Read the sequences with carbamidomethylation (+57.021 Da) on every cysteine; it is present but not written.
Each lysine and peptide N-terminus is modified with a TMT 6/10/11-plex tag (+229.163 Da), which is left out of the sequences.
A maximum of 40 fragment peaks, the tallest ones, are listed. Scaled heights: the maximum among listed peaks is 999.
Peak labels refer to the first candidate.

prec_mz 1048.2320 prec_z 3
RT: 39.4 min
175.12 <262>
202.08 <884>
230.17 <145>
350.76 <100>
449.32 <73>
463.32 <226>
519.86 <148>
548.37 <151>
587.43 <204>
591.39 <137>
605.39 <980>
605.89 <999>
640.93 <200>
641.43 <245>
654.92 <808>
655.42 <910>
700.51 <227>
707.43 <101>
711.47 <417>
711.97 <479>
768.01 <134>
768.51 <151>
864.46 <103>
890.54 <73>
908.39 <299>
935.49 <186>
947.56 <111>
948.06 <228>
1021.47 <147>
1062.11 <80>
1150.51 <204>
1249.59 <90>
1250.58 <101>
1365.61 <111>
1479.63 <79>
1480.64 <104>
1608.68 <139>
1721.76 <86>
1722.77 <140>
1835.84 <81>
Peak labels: y1 = 175.12, intact tag = 230.17, b2 2+ = 350.76, b4 2+ = 463.32, b5 2+ = 519.86, b6 2+ = 548.37, b1 = 587.43, b7 2+ = 605.39, b7 2+ 13C = 605.89, b8 2+ = 654.92, b8 2+ 13C = 655.42, b2 = 700.51, b9 2+ = 711.47, b9 2+ 13C = 711.97, b10 2+ = 768.01, b10 2+ 13C = 768.51, y8 = 908.39, b13 2+ = 947.56, b13 2+ 13C = 948.06, y9 = 1021.47, y10 = 1150.51, y11 = 1249.59, y11 13C = 1250.58, y13 = 1479.63, y14 = 1608.68, y15 = 1721.76, y15 13C = 1722.77
Best candidate: KIPQLGNVIIEDDVEIGSNCSIDR (99%)
Precursor mass error: -0.1 ppm
Bonds covered: 15 of 23
Measured neutral mass: 3141.674 Da

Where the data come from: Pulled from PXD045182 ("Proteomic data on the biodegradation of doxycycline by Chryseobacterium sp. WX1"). Sampled organism(s): Chryseobacterium sp. P567. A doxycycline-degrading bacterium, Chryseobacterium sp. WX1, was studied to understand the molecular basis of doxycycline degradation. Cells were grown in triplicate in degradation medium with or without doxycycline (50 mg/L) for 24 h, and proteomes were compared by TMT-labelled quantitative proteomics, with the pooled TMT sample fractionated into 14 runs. Enzyme: trypsin. How were the spectra acquired? On Orbitrap Exploris 480, using HCD.